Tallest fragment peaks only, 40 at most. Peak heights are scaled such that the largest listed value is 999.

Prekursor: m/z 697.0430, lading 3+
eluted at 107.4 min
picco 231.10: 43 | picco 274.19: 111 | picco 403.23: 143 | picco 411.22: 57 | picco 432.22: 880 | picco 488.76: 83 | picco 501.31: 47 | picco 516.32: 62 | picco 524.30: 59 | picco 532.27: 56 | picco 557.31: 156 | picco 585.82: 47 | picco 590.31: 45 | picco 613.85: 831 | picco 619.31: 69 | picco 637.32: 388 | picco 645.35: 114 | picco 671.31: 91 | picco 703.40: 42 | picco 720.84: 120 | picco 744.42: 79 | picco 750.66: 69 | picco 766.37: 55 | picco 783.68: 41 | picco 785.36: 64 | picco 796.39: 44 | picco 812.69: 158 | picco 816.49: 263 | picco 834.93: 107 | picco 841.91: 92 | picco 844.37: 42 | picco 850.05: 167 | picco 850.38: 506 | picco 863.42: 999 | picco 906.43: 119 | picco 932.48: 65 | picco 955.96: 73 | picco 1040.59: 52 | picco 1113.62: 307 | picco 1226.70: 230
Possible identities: {"ILFSEILPAQ[Deamidated]IPFSEIN[Deamidated]R": "95%"}
PTMs: deamidation on Q10 and deamidation on N17; Calculated mass: 2088.1143 Da; Mass error: -3.4 ppm; Explained intensity: 52%; Backbone bonds with an ion: 9 of 17; Precursor neutral mass: 2088.107 Da
Labelled peaks:
| m/z | ion |
|---|---|
| 863.42 | y7 |
| 432.22 | y7++ |
| 637.32 | y11++ |
| 1113.62 | b10 |
| 816.49 | b7 |
| 1226.70 | b11 |
| 403.23 | y3 |
| 488.76 | y8++ |
| 619.31 | y5 |
| 411.22 | internal-LPAQ[Deamidated] |
| 532.27 | y4 |
| 766.37 | y6 |
| 590.31 | b5 |
| 703.40 | b6 |

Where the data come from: enzyme=trypsin. Fragmentation by CID; spectra measured on LTQ Orbitrap Velos.